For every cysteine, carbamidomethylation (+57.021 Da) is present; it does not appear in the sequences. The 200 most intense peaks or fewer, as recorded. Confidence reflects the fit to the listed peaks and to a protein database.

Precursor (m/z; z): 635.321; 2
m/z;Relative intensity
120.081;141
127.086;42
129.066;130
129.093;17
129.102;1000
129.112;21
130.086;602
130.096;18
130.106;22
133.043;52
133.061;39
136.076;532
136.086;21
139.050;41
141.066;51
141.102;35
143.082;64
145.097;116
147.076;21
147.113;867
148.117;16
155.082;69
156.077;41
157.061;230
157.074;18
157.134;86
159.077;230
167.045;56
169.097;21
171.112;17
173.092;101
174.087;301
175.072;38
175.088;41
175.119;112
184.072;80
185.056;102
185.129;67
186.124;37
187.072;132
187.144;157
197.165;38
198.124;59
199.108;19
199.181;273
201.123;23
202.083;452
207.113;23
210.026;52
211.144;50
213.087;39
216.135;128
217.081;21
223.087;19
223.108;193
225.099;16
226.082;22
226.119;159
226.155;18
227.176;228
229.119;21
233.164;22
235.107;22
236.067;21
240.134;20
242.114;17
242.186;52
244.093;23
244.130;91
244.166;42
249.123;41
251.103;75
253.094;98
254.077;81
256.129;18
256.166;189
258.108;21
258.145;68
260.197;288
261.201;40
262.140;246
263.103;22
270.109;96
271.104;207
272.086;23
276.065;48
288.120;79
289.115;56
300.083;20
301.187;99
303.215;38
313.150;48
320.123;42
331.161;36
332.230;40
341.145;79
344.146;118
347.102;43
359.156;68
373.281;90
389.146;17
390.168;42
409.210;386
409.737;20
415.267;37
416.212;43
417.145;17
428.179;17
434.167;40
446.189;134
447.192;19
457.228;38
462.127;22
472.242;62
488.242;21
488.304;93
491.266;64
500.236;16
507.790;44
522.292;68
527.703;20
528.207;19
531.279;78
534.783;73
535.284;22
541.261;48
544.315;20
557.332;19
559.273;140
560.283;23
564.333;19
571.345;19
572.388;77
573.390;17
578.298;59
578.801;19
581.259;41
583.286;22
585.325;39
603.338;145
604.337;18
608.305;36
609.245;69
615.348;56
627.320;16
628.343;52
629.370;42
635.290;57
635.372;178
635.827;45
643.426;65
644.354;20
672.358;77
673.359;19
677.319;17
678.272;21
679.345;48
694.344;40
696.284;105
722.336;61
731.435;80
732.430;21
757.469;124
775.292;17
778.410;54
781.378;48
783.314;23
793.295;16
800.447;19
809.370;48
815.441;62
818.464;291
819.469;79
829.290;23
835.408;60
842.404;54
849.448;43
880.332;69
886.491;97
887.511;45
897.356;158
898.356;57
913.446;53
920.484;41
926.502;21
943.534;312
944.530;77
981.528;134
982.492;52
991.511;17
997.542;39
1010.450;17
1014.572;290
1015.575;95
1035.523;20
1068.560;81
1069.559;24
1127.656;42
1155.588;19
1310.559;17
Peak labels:
147.113 y1
260.197 y2
373.281 y3
488.304 y4
603.338 y5
731.435 y6
818.464 y7
409.737 y7²⁺
981.528 y8
491.266 y8²⁺
1068.560 y9
534.783 y9²⁺
1155.588 y10
578.298 y10²⁺
202.083 b2
289.115 b3
897.356 b8
1010.450 b9
129.102 y1-H2O
130.086 y1-NH3
242.186 y2-H2O
585.325 y5-H2O
800.447 y7-H2O
184.072 b2-H2O
185.056 b2-NH3
271.104 b3-H2O
272.086 b3-NH3
434.167 b4-H2O
880.332 b8-NH3
174.087 a2
313.150 internal-SKD-H2O
331.161 internal-SKD
344.146 internal-DDI
359.156 internal-KDD
446.189 internal-SKDD
457.228 internal-DDIL
472.242 internal-KDDI
136.076 imm. Y
148.117 y1+i
175.088 a2+i
261.201 y2+i
447.192 internal-SKDD+i
535.284 y9²⁺+i
578.801 y10²⁺+i
604.337 y5+i
819.469 y7+i
898.356 b8+i
1069.559 y9+i
Possible sequences:
1. NSSYSKDDILK	99%
Modifications: none
Formula: C54H88N14O21
Theoretical neutral mass: 1268.6248 Da
Matched intensity: 42%
Bonds covered: 10 of 10
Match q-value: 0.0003
Species: Treponema denticola
Precursor neutral mass: 1268.627 Da
Residues the ladder does not order: none

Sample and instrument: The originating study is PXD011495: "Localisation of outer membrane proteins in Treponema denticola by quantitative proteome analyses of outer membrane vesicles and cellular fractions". The sample was obtained from Treponema denticola ATCC 35405. Recorded for this sample: strain: ATCC 35405. Protein digestion was performed with trypsin. Instrument and fragmentation method: Q Exactive, HCD.